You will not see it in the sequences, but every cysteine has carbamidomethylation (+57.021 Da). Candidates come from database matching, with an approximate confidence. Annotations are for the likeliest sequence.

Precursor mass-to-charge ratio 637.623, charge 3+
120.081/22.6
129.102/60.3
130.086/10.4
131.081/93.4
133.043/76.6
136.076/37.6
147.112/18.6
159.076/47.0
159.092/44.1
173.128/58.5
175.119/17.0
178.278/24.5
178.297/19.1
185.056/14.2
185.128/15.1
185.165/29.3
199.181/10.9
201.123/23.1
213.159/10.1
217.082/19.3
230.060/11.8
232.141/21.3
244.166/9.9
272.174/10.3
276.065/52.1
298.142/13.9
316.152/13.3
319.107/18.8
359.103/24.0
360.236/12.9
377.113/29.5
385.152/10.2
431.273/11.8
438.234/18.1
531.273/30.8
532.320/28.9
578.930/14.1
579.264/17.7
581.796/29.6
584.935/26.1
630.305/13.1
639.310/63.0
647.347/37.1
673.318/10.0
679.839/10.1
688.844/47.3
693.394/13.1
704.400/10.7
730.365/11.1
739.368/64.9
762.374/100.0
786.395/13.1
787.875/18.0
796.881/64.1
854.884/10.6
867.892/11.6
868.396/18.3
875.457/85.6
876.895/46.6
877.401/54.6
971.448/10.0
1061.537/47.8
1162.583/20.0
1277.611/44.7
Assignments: 175.119 (y1); 232.141 (y2); 360.236 (y3); 431.273 (y4); 532.320 (y5); 647.347 (y6); 762.374 (y7); 875.457 (y8); 438.234 (y8++); 1061.537 (y9); 531.273 (y9++); 1162.583 (y10); 581.796 (y10++); 1277.611 (y11); 639.310 (y11++); 688.844 (y12++); 739.368 (y13++); 796.881 (y14++); 876.895 (y15++); 584.935 (y15+++); 159.076 (b2); 319.107 (b3); 630.305 (y11-H2O++); 679.839 (y12-H2O++); 730.365 (y13-H2O++); 787.875 (y14-H2O++); 867.892 (y15-H2O++); 131.081 (a2); 173.128 (internal TV-CO); 201.123 (internal TV); 217.082 (internal DT); 276.065 (internal CD); 298.142 (internal DTV-H2O); 316.152 (internal DTV); 359.103 (internal CDT-H2O); 377.113 (internal CDT); 133.043 (immonium C(cam)); 159.092 (immonium W); 868.396 (y15-H2O++ isotope); 877.401 (y15++ isotope)
Putative IDs:
1. SACDTVDTWLDDTAKGR [0.99]
Chemical formula: C78H123N23O31S | Intensity explained: 78% | Backbone bonds with an ion: 15 of 16 | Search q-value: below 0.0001 | Precursor neutral mass: 1909.847 Da | Order not fixed by the main ion series: S1-A2

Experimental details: Source species: Mus musculus. The sample: material: chromatoid body from testis; genotype: control (Smg6 floxed, Ngn3-Cre negative); extract: DDX4 immunoprecipitation (chromatoid body isolation). Enzyme: trypsin. The instrument was LTQ Orbitrap Elite, and the fragmentation method was HCD.